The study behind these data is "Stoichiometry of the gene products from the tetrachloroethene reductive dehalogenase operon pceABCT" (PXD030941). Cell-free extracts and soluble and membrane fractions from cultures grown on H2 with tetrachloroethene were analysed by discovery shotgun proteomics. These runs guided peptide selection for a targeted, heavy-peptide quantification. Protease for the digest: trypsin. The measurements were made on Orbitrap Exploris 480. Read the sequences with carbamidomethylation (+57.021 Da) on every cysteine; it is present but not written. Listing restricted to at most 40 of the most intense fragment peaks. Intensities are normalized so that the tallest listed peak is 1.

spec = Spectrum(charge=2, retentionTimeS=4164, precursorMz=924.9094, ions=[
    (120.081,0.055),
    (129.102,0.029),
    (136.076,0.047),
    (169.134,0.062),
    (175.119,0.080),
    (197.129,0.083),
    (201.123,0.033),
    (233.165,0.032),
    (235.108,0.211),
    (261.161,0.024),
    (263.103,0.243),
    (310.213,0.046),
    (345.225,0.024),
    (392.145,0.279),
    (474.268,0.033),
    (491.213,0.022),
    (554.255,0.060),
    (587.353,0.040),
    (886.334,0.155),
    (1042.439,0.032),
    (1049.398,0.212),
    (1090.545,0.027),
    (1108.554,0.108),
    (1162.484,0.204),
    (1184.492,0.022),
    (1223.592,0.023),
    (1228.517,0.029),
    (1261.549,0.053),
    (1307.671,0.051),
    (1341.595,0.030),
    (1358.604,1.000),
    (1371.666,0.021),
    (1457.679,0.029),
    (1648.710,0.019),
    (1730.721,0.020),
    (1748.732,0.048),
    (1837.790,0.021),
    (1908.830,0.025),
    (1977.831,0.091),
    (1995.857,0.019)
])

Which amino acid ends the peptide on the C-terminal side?
Residue: arginine (R).

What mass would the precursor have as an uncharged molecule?
Computed: 1847.804 Da. Method: (m/z − 1.00728) × 2.

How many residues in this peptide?
15 residues in total.

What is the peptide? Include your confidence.
DFEVPVLYGCDTYDR (99%)

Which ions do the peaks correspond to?
F immonium	120.081
Y immonium	136.076
int(VP-28)	169.134
y1	175.119
int(VP)	197.129
a2	235.108
b2	263.103
int(PVL)	310.213
b3	392.145
b4	491.213
y4	554.255
y7	886.334
y8	1049.398
y9	1162.484
y10	1261.549
y11	1358.604
y12	1457.679

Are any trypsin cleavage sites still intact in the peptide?
None present.